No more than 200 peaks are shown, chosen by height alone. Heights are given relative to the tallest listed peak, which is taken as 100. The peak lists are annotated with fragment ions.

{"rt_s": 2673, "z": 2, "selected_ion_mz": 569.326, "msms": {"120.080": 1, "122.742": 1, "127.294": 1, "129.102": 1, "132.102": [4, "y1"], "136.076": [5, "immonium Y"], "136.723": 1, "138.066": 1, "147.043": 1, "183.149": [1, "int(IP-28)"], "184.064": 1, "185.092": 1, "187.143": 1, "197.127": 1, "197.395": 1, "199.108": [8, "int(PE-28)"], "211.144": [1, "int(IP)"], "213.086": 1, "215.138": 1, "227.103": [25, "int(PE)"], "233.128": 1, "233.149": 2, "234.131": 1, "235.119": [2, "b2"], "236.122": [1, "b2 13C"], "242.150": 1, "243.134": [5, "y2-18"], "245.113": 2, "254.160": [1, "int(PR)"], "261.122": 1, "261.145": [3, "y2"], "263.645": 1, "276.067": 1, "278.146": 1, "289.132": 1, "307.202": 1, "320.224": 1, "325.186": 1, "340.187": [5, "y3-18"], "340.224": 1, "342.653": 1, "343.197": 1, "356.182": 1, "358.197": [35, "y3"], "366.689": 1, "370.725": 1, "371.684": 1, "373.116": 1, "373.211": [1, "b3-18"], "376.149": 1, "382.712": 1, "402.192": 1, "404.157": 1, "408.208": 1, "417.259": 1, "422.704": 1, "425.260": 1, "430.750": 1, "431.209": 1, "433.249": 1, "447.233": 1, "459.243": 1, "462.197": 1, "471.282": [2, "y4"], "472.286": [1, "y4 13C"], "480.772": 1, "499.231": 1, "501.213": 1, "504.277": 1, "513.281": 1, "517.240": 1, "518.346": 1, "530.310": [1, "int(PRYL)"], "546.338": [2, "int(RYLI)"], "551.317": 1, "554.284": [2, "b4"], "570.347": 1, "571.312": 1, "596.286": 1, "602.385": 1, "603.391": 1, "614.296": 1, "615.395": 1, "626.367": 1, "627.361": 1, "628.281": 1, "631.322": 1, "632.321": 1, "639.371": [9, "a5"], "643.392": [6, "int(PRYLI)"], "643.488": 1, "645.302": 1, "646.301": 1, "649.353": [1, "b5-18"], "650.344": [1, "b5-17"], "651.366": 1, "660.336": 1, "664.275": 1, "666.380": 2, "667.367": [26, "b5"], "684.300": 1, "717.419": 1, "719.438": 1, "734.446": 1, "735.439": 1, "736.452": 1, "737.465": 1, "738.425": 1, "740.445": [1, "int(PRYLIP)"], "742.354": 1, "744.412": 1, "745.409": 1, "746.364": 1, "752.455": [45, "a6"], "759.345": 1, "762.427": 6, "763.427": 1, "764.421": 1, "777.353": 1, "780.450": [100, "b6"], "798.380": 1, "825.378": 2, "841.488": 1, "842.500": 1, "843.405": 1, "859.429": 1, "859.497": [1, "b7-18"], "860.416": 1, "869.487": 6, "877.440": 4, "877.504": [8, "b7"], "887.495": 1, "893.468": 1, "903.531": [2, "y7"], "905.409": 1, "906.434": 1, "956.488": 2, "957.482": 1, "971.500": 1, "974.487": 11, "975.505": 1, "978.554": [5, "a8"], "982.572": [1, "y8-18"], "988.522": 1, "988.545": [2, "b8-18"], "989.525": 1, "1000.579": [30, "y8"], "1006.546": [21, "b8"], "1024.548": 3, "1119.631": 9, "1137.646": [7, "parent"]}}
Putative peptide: HPRYLIPEL
Match probability: 0.99
Chemical formula: C54H84N14O13 | Intensity explained: 79% | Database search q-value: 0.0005 | Neutral mass: 1136.637 Da | Residues whose order the peaks leave open: R3-Y4

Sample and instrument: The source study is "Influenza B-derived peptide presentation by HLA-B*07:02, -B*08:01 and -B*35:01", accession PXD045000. Sample from Homo sapiens. Experimental condition: strain: C1R.B*07:02; material: B-lymphoblastoid cells; genotype: transfected with HLA-B*07:02; treatment: uninfected; extract: HLA class I peptides immunopurified with W6/32 antibody; fraction: pool 7. Was there a digestion step? No, the peptides were measured without protease treatment. Acquisition was done on Q Exactive.